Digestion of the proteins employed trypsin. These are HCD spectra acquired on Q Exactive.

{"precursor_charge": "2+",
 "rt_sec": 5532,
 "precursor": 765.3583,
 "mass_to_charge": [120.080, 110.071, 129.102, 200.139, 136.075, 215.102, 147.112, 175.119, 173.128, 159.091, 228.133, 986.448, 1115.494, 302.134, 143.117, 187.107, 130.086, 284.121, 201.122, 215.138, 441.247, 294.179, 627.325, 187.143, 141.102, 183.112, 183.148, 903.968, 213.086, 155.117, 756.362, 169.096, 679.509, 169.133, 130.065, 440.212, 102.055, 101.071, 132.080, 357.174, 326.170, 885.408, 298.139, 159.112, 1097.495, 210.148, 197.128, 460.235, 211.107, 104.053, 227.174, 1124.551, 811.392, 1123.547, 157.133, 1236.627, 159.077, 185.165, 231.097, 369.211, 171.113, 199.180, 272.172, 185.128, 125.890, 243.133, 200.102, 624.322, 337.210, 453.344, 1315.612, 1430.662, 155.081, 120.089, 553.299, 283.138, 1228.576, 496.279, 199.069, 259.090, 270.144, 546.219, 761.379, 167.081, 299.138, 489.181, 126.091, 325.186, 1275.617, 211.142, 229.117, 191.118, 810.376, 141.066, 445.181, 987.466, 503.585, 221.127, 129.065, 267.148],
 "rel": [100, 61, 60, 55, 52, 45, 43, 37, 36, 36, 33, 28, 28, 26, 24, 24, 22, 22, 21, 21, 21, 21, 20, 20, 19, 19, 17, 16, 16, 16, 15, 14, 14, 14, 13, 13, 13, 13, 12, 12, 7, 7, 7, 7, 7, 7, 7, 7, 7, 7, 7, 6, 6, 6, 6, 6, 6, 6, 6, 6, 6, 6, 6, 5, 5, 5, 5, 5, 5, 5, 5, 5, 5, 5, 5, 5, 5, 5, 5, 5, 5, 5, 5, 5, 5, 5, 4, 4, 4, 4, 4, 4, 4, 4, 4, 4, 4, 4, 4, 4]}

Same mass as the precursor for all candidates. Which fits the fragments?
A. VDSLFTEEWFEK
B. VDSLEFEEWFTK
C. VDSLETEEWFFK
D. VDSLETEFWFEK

C, that is, VDSLETEEWFFK.

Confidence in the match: secure, 99%
Labelled peaks: Imm-E (102.055) | Imm-F (120.080) | y1-H2O+ (129.102) | y1-NH3+ (130.086) | y1+ (147.112) | Imm-W (159.091) | a2+ (187.107) | b2+ (215.102) | b3-H2O+ (284.121) | y2+ (294.179) | b3+ (302.134) | y3+ (441.247) | internal ETEE (489.181) | internal TEEW (546.219) | y4+ (627.325) | y5+ (756.362) | y6+ (885.408) | y7+ (986.448) | y8-H2O+ (1097.495) | y8+ (1115.494) | y9+ (1228.576) | y10+ (1315.612) | y11+ (1430.662)